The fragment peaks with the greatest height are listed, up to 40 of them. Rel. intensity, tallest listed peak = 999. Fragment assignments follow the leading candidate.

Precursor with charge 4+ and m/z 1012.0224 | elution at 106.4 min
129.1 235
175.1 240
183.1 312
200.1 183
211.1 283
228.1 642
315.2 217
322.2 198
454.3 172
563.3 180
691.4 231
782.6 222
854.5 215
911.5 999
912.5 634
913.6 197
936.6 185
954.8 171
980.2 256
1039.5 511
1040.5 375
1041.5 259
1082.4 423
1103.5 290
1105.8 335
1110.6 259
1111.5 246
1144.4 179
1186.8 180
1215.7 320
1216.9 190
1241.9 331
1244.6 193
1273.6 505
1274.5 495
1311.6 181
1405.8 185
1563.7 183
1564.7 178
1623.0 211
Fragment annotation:
* 175.1 = y1+
* 200.1 = a2+
* 211.1 = b2-NH3+
* 228.1 = b2+
* 315.2 = b3+
* 322.2 = y2+
* 563.3 = y4+
* 691.4 = y5+
* 782.6 = y13++
* 854.5 = y6+
* 911.5 = y7+
* 912.5 = y7+ isotope
* 1039.5 = y8+
* 1040.5 = y8+ isotope
* 1082.4 = y27+++
* 1105.8 = y28+++
* 1110.6 = y9+
* 1215.7 = y31+++
* 1241.9 = b22++
* 1244.6 = y32+++
* 1273.6 = y33+++
* 1311.6 = y34+++
* 1563.7 = y13+
* 1564.7 = y13+ isotope
Best hit: LNSSSELAPITWKEFANIHPFVPLDQAQGYQQLFR
Probability correct: 0.90
Other contenders: none
Elemental formula: C187H278N48O53 | Calculated monoisotopic mass: 4044.0534 Da | Precursor error: +1.8 ppm | Cleavages seen: 15 of 34 | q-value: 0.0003 | Protein: Glycine dehydrogenase (decarboxylating), mitochondrial (GLDC, P23378) | Residues: 562-596 | Measured neutral mass: 4044.060 Da | Order not fixed by the main ion series: S5-L7, P9-V22, P23-Q26, Q32-L33

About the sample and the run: The sample analysed here came from Homo sapiens. Recorded for this sample: strain: HEK; material: cell lysate; extract: GFP-Trap immunoprecipitation, on-bead trypsin/LysC digest; time: 2 days after transfection. Digestion protease: trypsin. Setup: Orbitrap Fusion, HCD. Fragment masses are of low resolution, good to about 0.5 m/z.